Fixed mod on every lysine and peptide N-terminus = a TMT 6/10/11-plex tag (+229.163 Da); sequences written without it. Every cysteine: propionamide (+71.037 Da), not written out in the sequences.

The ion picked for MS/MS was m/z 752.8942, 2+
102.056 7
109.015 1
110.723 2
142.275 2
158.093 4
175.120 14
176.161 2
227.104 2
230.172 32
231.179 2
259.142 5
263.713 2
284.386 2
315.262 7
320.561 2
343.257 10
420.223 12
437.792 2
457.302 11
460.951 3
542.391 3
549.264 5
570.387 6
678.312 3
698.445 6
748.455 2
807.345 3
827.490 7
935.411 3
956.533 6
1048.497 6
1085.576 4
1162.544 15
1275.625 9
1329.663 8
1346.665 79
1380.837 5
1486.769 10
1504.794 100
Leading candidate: LNLQEEEGSTR
Posterior probability: 0.99
Mods: only the fixed ones
Elemental formula: C59[13C]4H106N17[15N]O24
Calculated monoisotopic mass: 1503.7732 Da
Mass error: +0.4 ppm
Backbone bonds with an ion: 8 of 10
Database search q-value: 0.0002
Taxon: Mus musculus
Residues the ladder does not order: G8-T10
Peak labels:
m/z 102.056: immonium E
m/z 158.093: y1-NH3
m/z 175.120: y1
m/z 230.172: tag ion
m/z 259.142: y2-NH3
m/z 315.262: a1
m/z 343.257: b1
m/z 420.223: y4
m/z 457.302: b2
m/z 542.391: a3
m/z 549.264: y5
m/z 570.387: b3
m/z 678.312: y6
m/z 698.445: b4
m/z 827.490: b5
m/z 935.411: y8
m/z 956.533: b6
m/z 1048.497: y9
m/z 1085.576: b7
m/z 1162.544: y10
m/z 1504.794: parent

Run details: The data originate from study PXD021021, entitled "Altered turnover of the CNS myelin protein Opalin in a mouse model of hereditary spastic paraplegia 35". The sample originates from Mus musculus. Sample details: material: brain myelin; mixed conditions: wild type and FA2H knockout at 6, 13 and 17 months. The proteins had been digested by trypsin. Data were collected on LTQ Orbitrap Velos. Processing: isotope clusters collapsed and converted to charge 1; other peaks left as measured.